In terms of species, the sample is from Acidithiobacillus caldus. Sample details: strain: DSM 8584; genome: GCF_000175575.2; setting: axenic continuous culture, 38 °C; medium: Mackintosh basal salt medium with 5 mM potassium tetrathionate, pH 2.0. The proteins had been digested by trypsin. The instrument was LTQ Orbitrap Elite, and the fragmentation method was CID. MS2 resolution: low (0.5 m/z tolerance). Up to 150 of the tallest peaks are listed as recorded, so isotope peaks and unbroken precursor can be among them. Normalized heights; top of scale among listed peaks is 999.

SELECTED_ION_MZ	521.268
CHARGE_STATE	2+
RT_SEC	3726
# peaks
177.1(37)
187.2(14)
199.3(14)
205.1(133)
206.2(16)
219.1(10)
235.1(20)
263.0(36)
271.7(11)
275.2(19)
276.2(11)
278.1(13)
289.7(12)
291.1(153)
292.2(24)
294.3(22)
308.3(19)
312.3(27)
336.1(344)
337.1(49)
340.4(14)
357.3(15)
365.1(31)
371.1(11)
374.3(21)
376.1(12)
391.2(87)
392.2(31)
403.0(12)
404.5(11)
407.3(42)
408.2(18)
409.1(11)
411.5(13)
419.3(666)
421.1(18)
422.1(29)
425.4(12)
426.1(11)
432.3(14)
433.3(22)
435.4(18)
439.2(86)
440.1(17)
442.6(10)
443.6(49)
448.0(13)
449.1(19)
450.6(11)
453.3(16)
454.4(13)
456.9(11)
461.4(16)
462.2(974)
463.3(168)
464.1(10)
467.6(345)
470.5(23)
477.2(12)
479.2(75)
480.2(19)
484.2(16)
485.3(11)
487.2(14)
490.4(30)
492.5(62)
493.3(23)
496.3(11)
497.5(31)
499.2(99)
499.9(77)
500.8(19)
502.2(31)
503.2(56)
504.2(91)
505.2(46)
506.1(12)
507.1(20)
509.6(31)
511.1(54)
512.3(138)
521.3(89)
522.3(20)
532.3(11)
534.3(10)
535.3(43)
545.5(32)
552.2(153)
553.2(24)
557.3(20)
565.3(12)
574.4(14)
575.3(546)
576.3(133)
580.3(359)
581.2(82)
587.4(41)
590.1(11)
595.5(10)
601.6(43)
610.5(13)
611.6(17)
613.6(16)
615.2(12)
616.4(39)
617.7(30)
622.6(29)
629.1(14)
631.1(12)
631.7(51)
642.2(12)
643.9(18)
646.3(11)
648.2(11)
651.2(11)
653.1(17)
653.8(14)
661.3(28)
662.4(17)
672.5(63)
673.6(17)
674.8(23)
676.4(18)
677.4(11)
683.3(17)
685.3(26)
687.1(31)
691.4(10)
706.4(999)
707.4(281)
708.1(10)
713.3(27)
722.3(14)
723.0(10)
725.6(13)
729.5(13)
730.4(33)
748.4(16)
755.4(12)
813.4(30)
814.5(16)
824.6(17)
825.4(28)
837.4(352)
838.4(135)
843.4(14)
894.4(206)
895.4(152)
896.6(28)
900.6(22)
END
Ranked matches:
- FGMMIPAFK: 99%
Calculated monoisotopic mass: 1040.5187 Da | Share of listed intensity explained: 63% | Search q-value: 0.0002 | From protein: Sulfide-quinone reductase (BAE27_14210, A0A1E7YUC4) | Species: Acidithiobacillus caldus | Neutral mass: 1040.521 Da | Stretches of unproven order: A7-F8
Peak assignments:
y3 +AFK	365.1
y4 +P	462.2
y5 +I	575.3
y6 +M	706.4
y7 +M	837.4
y7^2+	419.3
y8 +G	894.4
b2 +FG	205.1
b3 +M	336.1
b5 +MI	580.3
b8 +PAF	895.4
y5-H2O	557.3
b7-H2O	730.4
a2	177.1
a5	552.2
precursor-H2O^2+	512.3
y4 13C	463.3
y5 13C	576.3
b5 13C	581.2
y6 13C	707.4
y7 13C	838.4
b8 13C	896.6